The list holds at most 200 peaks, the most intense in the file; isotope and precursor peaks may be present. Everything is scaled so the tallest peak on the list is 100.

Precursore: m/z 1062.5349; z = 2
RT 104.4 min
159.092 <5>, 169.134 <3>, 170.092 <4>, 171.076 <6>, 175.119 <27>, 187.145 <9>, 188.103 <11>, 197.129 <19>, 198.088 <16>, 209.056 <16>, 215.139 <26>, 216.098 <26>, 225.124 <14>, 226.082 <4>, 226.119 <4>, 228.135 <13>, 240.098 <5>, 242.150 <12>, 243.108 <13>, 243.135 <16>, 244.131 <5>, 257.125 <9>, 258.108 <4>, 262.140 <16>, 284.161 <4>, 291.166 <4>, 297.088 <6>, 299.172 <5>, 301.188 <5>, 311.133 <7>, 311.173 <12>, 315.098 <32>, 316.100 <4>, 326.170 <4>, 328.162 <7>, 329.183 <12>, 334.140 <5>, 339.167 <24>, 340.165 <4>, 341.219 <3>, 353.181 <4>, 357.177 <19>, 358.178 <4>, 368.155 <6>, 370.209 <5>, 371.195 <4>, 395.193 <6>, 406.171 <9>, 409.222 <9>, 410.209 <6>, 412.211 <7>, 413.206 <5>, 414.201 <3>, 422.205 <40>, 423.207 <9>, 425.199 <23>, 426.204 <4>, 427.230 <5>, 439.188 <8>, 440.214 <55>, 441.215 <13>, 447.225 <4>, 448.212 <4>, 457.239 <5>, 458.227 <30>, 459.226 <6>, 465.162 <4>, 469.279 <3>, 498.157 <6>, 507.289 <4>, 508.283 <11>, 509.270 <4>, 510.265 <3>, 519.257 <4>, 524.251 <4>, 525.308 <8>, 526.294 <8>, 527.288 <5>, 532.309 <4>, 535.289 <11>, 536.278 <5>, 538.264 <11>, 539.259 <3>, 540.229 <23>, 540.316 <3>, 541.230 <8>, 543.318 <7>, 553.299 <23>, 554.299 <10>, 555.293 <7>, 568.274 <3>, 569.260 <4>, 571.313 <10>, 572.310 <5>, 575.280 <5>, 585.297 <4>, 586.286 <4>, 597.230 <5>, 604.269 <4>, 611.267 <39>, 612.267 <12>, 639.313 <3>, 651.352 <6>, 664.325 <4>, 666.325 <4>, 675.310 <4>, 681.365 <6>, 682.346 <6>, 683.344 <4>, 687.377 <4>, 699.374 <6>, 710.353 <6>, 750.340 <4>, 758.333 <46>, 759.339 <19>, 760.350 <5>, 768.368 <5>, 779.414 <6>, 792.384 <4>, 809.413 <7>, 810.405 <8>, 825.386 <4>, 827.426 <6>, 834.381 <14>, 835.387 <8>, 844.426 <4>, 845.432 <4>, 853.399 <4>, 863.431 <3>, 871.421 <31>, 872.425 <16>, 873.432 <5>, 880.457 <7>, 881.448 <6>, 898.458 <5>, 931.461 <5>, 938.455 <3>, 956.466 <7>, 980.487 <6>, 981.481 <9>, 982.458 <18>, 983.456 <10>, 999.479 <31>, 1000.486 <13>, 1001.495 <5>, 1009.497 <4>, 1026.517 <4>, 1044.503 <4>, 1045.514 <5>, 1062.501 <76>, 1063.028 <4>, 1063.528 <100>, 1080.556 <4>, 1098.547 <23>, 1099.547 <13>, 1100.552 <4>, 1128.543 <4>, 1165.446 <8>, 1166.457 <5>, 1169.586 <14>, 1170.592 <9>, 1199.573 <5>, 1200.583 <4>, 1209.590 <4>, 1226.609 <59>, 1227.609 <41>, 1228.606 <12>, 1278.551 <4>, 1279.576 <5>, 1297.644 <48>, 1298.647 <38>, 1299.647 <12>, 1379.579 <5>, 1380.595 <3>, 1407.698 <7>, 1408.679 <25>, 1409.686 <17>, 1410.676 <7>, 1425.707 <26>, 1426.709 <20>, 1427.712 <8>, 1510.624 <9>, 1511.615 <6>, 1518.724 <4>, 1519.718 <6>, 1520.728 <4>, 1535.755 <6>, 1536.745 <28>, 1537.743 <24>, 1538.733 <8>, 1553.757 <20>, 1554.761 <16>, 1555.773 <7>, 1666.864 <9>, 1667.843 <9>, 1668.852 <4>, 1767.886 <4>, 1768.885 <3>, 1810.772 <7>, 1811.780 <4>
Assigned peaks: 262.140 y2, 425.199 y3, 540.229 y4, 611.267 y5, 758.333 y6, 871.421 y7, 999.479 y8, 1098.547 y9, 1169.586 y10, 585.297 y10^2+, 1226.609 y11, 1297.644 y12, 1425.707 y13, 1553.757 y14, 1767.886 y16, 243.135 b2, 357.177 b3, 458.227 b4, 571.313 b5, 699.374 b6, 827.426 b7, 898.458 b8, 1026.517 b10, 244.131 y2-18, 982.458 y8-17, 1209.590 y11-17, 1407.698 y13-18, 1408.679 y13-17, 1535.755 y14-18, 1536.745 y14-17, 225.124 b2-18, 339.167 b3-18, 440.214 b4-18, 553.299 b5-18, 681.365 b6-18, 682.346 b6-17, 809.413 b7-18, 810.405 b7-17, 880.457 b8-18, 938.455 b9-17, 1009.497 b10-17, 215.139 a2, 329.183 a3, 543.318 a5, 188.103 NT-28 internal, 198.088 NT-18 internal, 216.098 NT internal, 228.135 LN internal, 242.150 LQ internal, 257.125 QQ internal, 299.172 AVQ internal, 328.162 QQA internal, 334.140 FAD internal, 341.219 VQL internal, 370.209 LQQ internal, 447.225 LFAD internal, 457.239 NTLQ internal, 465.162 ADYD internal, 358.178 b3 isotope, 426.204 y3 isotope, 441.215 b4-18 isotope, 459.226 b4 isotope, 541.230 y4 isotope, 554.299 b5-18 isotope, 612.267 y5 isotope, 683.344 b6-17 isotope, 759.339 y6 isotope, 872.425 y7 isotope, 873.432 y7 2nd isotope, 983.456 y8-17 isotope, 1000.486 y8 isotope, 1001.495 y8 2nd isotope, 1099.547 y9 isotope, 1100.552 y9 2nd isotope, 1170.592 y10 isotope, 1227.609 y11 isotope, 1228.606 y11 2nd isotope, 1298.647 y12 isotope, 1299.647 y12 2nd isotope, 1409.686 y13-17 isotope, 1426.709 y13 isotope, 1427.712 y13 2nd isotope, 1537.743 y14-17 isotope, 1554.761 y14 isotope, 1555.773 y14 2nd isotope, 1768.885 y16 isotope
Possible identities: {"ELNTLQQAGAVQLFADYDK": 0.99}
Elemental formula: C94H146N24O32
Error: +0.8 ppm
Share of listed intensity explained: 59%
Bond coverage: 16 of 18
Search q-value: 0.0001
Organism: Bombyx mori
Neutral mass: 2123.055 Da

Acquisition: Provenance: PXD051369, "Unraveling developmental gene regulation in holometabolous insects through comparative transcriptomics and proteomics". The sample comes from Bombyx mori. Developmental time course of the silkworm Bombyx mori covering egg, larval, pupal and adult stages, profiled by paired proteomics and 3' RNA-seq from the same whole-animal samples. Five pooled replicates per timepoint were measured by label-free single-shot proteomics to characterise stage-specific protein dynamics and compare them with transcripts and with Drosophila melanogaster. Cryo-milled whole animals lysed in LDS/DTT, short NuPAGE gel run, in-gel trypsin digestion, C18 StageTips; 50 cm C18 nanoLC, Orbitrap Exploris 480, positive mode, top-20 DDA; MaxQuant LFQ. Experimental condition: material: whole animal; time: egg, freshly laid (white); stage: egg. Enzymatic digestion was performed using trypsin. For these measurements the instrument was Orbitrap Exploris 480 and fragmentation was done by HCD.